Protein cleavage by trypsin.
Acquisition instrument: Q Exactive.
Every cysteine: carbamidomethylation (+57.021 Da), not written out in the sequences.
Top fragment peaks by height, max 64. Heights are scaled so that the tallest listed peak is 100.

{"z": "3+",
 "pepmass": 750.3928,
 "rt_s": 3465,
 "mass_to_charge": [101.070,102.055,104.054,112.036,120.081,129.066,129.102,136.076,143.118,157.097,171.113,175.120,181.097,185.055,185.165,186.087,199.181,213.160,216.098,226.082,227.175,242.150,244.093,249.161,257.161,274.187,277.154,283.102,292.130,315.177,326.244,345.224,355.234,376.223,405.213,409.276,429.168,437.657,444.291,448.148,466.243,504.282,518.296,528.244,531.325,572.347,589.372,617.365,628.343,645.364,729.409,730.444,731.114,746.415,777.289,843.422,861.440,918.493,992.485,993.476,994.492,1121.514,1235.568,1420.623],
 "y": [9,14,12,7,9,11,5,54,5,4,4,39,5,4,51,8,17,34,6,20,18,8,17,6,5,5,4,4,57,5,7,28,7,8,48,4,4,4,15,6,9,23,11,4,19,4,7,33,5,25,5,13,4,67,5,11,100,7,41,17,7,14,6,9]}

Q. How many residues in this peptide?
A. 20 residues in total.

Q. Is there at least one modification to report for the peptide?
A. No, nothing to report.

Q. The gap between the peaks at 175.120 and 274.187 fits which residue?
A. The separation is 99.067, consistent with valine (V) at residue mass 99.068.

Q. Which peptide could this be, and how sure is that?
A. VIYQLIVGQNEMDTNSVAVR
Confidence: 0.99

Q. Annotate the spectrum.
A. {"175.120": "y1", "274.187": "y2", "345.224": "y3", "444.291": "y4", "531.325": "y5", "645.364": "y6", "746.415": "y7", "861.440": "y8", "992.485": "y9", "1121.514": "y10", "1235.568": "y11", "213.160": "b2", "376.223": "b3", "504.282": "b4", "617.365": "b5", "730.444": "b6", "257.161": "y2-17", "628.343": "y6-17", "843.422": "y8-18", "185.165": "a2", "589.372": "a5", "129.102": "int. VG-28", "143.118": "int. VA-28", "157.097": "int. VG", "171.113": "int. VA", "186.087": "int. GQ", "199.181": "int. LI-28", "216.098": "int. TN", "226.082": "int. NE-18", "227.175": "int. LI", "242.150": "int. QL", "244.093": "int. NE", "249.161": "int. IY-28", "277.154": "int. IY", "292.130": "int. YQ", "326.244": "int. LIV", "355.234": "int. QLI", "405.213": "int. IYQ", "518.296": "int. IYQL", "101.070": "imm Q", "102.055": "imm E", "104.054": "imm M", "136.076": "imm Y"}

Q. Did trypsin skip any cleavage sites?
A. No site was missed.

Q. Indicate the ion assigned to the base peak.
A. The peak at m/z 861.440 comes from y8, that is, the last 8 residues (DTNSVAVR), charge 1+.